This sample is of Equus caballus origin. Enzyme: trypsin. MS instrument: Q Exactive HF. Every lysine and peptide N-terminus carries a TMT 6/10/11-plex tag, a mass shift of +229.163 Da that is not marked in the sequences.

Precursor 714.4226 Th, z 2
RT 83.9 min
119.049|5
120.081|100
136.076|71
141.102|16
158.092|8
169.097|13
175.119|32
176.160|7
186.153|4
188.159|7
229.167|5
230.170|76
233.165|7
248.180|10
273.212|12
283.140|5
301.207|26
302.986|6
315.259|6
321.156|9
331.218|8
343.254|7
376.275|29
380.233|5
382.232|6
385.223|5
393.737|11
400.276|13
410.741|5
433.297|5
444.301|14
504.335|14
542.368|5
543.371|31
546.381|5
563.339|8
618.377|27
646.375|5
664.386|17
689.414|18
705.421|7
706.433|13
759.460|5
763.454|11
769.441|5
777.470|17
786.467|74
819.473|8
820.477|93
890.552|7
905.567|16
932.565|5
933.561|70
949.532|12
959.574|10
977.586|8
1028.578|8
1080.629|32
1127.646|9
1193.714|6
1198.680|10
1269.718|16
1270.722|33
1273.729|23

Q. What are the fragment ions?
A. 175.119: y1, 1028.578: y8, 1127.646: y9, 301.207: b1, 400.276: b2, 563.339: b3, 664.386: b4, 777.470: b5, 890.552: b6, 977.586: b7, 158.092: y1-NH3, 321.156: y2-NH3, 646.375: b4-H2O, 759.460: b5-H2O, 959.574: b7-H2O, 273.212: a1, 705.421: parent-H2O^2, 136.076: Imm-Y, 230.170: whole tag

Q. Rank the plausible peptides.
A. AVYTLISLYR (99%)